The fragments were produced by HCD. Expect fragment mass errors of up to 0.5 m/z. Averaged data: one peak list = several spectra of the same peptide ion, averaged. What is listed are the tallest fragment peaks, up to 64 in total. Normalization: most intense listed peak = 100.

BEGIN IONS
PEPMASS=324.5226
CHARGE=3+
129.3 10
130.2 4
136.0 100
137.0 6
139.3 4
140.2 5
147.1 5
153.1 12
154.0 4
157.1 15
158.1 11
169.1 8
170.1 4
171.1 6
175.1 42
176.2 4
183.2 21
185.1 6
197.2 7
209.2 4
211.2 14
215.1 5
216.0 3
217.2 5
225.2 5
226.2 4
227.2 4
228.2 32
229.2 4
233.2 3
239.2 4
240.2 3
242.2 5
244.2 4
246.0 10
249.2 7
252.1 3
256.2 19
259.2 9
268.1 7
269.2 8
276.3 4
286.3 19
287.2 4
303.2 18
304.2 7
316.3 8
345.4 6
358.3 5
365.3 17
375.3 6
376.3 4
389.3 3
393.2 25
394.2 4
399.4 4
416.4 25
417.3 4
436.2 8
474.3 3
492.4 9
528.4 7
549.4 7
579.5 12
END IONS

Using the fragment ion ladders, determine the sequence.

The precursor at m/z 324.5226, charge 3+, has a neutral mass of 970.546 Da.

y series from the C-terminal end, starting value H2O + H+ (19.018):
y1 175.1: +156.1 = R
y2 303.2: +128.1 = K/Q
y3 416.4: +113.2 = L/I
y4 579.5: +163.1 = Y
Last y -> MH+ (whole peptide): 392.1 = residues not identified by this step

b ions, from the N-terminus, starting at a proton (1.007):
b2 256.2: +255.2 = a gap that fits R + V (order open)
b3 393.2: +137.0 = H

So far the sequence reads [255.2]HYL(K/Q)R, with masses in place of the unread parts. Mass does not tell L from I, so L stands for either.

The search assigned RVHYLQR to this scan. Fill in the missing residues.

Gap 255.2 -> RV (255.170)
Whole peptide: calculated 970.546 Da, measured 970.546.

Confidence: very strong
Assigned peaks:
136.0  imm Y
175.1  y1
228.2  a2
416.4  y3
393.2  b3
256.2  b2
303.2  y2
365.3  a3
157.1  y1-H2O
579.5  y4
375.3  b3-H2O
394.2  b3 iso1
417.3  y3 iso1